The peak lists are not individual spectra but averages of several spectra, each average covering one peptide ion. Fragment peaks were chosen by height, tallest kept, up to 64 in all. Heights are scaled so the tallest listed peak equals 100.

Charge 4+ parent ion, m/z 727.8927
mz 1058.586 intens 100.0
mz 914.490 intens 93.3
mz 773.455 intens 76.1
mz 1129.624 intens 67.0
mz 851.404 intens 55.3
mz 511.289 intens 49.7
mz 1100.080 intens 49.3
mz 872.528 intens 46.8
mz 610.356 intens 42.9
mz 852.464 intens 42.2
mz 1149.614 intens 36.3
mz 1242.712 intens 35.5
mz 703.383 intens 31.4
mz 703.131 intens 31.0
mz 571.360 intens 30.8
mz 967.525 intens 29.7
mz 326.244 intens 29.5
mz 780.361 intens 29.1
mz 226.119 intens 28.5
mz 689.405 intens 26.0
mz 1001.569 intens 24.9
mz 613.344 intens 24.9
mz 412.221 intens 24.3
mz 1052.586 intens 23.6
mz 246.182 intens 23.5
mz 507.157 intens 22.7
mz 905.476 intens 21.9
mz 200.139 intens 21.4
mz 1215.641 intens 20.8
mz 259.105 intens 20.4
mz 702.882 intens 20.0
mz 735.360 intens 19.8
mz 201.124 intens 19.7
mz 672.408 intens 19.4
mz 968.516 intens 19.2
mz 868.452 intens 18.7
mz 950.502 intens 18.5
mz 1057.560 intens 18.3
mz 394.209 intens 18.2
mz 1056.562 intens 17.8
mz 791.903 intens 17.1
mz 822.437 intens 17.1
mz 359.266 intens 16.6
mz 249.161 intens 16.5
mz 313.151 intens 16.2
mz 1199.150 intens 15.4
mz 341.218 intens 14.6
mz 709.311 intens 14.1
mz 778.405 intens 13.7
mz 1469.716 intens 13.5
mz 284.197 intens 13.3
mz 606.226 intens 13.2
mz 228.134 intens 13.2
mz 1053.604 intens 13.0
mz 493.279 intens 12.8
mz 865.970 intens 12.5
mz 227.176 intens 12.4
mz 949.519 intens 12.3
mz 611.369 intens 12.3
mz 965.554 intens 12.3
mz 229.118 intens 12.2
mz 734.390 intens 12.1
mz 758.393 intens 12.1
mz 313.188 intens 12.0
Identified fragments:
- 226.119: PAG internal
- 246.182: y2
- 284.197: AVI internal
- 313.151: PAGS internal
- 313.188: PSK internal
- 359.266: y3
- 394.209: b5-H2O
- 412.221: b5
- 493.279: b6-H2O
- 511.289: b6
- 610.356: b7
- 611.369: b7 isotope
- 689.405: y6
- 703.131: y27(4+)
- 703.383: y27(4+) isotope
- 758.393: y13(2+)
- 822.437: y14(2+)
- 852.464: y7
- 865.970: y15(2+)
- 905.476: y16-H2O(2+)
- 914.490: y16(2+)
- 950.502: b11-H2O
- 965.554: y8
- 968.516: b11
- 1052.586: y9
- 1053.604: y9 isotope
- 1215.641: y10
Possible peptides: {"VPAGSVVVSGN[Deamidated]LPSKDGKYSLYC[Carbamidomethyl]AVIVK": 0.99}
Formula: C131H214N32O40S; Calculated mass: 2907.5416 Da; Intensity explained: 40%; Backbone bonds with an ion: 16 of 27; Protein's organism: Escherichia coli; Order not fixed by the main ion series: P2-S5, V8-N11, D16-K18, C23-V25, V27-K28

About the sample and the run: The sample comes from Escherichia coli. Fragmentation was carried out by HCD.